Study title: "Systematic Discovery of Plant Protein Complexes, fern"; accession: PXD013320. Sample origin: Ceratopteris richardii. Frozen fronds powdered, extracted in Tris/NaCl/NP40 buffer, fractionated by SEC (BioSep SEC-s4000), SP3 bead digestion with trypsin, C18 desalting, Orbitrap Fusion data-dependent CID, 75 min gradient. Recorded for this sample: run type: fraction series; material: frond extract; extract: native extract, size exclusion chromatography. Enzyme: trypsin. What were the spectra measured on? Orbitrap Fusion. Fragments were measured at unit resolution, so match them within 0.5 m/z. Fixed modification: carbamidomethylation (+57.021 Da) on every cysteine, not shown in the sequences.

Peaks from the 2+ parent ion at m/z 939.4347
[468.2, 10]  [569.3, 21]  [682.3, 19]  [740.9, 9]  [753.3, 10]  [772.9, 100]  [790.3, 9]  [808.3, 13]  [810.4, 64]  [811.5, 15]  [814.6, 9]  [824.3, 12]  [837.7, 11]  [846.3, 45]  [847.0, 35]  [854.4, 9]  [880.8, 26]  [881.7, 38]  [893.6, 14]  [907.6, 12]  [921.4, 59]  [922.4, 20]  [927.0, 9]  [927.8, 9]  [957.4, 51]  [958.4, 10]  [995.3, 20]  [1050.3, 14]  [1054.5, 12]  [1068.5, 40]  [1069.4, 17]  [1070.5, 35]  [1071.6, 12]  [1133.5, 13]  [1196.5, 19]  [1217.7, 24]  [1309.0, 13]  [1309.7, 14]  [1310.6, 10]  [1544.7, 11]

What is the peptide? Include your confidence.
ADFPDDFLFGAITSSM[Oxidation]K
Confidence: almost certain, 99%

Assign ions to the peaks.
468.2 y(4); 569.3 y(5); 682.3 y(6); 753.3 y(7); 810.4 y(8); 957.4 y(9); 1070.5 y(10); 1217.7 y(11); 1544.7 y(14); 772.9 y(14)++; 846.3 y(15)++; 808.3 b(7); 921.4 b(8); 1068.5 b(9); 1196.5 b(11); 1309.7 b(12); 790.3 b(7)-H2O; 811.5 y(8) isotope; 922.4 b(8) isotope; 958.4 y(9) isotope; 1069.4 b(9) isotope; 1071.6 y(10) isotope; 1310.6 b(12) isotope